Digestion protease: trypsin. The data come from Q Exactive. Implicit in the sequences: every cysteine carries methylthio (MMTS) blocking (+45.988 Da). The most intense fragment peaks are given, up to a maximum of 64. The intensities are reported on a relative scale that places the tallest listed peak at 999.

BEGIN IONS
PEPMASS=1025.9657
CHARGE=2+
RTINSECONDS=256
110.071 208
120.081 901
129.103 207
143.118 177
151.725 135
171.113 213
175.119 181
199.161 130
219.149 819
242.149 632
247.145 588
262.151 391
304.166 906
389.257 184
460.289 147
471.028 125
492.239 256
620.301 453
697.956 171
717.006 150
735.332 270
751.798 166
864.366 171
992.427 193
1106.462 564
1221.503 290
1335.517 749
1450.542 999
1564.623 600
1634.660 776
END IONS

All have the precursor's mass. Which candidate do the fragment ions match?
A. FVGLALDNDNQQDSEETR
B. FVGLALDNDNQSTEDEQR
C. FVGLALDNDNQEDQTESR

C = FVGLALDNDNQEDQTESR.

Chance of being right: 0.99
Peaks accounted for: y1 at 175.119 | y2 at 262.151 | y4 at 492.239 | y5 at 620.301 | y6 at 735.332 | y7 at 864.366 | y8 at 992.427 | y9 at 1106.462 | y10 at 1221.503 | y11 at 1335.517 | y12 at 1450.542 | y14 at 1634.660 | b2 at 247.145 | b3 at 304.166 | a2 at 219.149 | GL-CO internal at 143.118 | GL internal at 171.113 | GLA internal at 242.149 | immonium F at 120.081